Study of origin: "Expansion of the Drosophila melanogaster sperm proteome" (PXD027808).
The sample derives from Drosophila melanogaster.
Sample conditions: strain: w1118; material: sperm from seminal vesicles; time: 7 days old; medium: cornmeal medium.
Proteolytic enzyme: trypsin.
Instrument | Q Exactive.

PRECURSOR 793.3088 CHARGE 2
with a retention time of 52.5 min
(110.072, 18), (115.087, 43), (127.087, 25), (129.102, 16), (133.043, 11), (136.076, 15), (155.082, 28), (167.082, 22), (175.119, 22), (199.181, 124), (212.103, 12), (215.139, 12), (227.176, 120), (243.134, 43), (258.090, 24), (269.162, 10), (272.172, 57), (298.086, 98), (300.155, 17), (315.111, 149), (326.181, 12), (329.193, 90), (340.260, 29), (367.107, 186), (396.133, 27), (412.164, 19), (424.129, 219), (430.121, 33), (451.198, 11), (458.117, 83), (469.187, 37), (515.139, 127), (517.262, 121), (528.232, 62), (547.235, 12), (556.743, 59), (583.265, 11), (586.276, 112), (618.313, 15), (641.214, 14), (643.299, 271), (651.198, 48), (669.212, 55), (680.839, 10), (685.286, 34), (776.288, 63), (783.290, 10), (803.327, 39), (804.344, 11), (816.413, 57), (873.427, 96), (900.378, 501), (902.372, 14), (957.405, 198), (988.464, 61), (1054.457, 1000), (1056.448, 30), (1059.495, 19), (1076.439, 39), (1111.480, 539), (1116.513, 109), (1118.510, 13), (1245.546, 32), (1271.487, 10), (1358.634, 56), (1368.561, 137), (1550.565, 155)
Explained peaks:
  175.119 y1
  272.172 y2
  329.193 y3
  586.276 y5
  643.299 y6
  803.327 y7
  900.378 y8
  957.405 y9
  1054.457 y10
  1111.480 y11
  1368.561 y13
  315.111 b3
  783.290 b8
  133.043 a1
  127.087 int(GP-28)
  155.082 int(GP)
  212.103 int(GPG)
  258.090 int(PC[Carbamidomethyl])
  412.164 int(PC[Carbamidomethyl]GP)
  469.187 int(PC[Carbamidomethyl]GPG)
First choice: C[Carbamidomethyl]GPC[Carbamidomethyl]GPGPC[Carbamidomethyl]GPC[Carbamidomethyl]GPR
Certainty: almost certain, 99%
Modified residues: carbamidomethylation on C1, carbamidomethylation on C4, carbamidomethylation on C9 and carbamidomethylation on C12 | Chemical formula: C61H96N22O20S4 | Mass error: -1.5 ppm | From protein: Sperm protein (Mst98Ca, Q24403) | Protein positions: 221-235 | Organism: Drosophila melanogaster | Measured neutral mass: 1584.603 Da